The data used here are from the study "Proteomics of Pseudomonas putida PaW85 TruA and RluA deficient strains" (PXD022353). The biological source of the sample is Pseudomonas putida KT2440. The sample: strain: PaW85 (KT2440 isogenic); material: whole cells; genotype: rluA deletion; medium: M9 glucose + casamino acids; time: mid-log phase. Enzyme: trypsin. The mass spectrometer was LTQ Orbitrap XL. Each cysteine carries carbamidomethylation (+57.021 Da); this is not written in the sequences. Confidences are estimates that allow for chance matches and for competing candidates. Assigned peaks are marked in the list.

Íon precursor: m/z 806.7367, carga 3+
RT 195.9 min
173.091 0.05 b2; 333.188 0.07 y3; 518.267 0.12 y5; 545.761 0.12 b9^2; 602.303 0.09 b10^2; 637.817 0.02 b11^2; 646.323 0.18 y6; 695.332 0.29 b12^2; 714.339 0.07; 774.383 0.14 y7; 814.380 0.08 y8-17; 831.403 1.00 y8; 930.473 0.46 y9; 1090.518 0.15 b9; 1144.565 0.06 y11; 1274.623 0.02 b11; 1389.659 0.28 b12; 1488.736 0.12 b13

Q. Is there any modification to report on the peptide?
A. Negative.

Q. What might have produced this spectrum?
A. TAEQFVREELADVVGQQNASAR
P(correct): 99%

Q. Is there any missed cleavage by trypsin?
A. n = 1; after R7.